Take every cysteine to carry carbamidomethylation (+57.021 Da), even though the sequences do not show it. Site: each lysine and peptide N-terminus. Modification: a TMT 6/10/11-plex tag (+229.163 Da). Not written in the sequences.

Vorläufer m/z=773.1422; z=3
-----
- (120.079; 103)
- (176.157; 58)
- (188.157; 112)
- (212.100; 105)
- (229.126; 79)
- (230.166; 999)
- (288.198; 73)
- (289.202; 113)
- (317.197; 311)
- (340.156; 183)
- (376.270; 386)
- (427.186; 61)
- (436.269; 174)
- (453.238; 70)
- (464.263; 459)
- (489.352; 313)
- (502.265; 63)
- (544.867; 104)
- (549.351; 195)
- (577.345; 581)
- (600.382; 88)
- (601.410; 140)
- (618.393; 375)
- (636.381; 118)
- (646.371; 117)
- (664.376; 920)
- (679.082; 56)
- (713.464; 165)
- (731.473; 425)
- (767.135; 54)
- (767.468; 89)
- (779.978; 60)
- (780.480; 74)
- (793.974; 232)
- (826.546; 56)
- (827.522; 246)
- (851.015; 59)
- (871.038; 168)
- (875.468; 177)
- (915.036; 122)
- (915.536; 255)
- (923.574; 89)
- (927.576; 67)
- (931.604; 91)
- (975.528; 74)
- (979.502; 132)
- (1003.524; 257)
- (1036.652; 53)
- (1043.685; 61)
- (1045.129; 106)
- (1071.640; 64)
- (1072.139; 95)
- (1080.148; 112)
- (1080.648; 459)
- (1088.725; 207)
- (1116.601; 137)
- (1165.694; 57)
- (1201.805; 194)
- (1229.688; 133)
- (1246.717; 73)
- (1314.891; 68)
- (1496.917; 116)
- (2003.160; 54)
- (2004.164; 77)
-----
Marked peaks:
imm(F) 120.079
int PN 212.100
cleaved tag 230.166
a1 289.202
b1 317.197
int PNQ 340.156
y1 376.270
int SPNQ 427.186
a2 436.269
int PNQI 453.238
b2 464.263
y2 489.352
y5 2+ 544.867
a3 549.351
b3 577.345
y3-H2O 600.382
y6 2+ 601.410
y3 618.393
a4 636.381
b4-H2O 646.371
b4 664.376
y4-H2O 713.464
y4 731.473
precursor-H2O 3+ 767.135
precursor-NH3 3+ 767.468
b10 2+ 793.974
y10 2+ 827.522
y11 2+ 871.038
b6 875.468
b12 2+ 915.036
b12 2+ isotope 915.536
int PNQILK 923.574
y12 2+ 927.576
a7 975.528
b7 1003.524
y5 1088.725
b8 1116.601
y6 1201.805
b9 1229.688
y7 1314.891
Candidates: {"SFLSPNQILKLEIK": "99%"}
Modified residues: only the fixed ones
Matched intensity: 80%
Cleavages seen: 12 of 13
Protein: ATP synthase peripheral stalk subunit OSCP, mitochondrial (Atp5po, Q9DB20)
Precursor neutral mass: 2316.405 Da
Order not shown by the fragments: P5-N6

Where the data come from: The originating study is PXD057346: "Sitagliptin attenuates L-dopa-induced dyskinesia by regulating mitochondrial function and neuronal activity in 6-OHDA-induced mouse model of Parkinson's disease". The origin of the sample is Mus musculus. Sample details: run type: fraction series; material: striatum; mixed conditions: vehicle + L-dopa and sitagliptin + L-dopa; fraction: fraction 11. Peptides were produced with trypsin as the protease. The mass spectrometer used was Orbitrap Exploris 240, with HCD as the fragmentation method.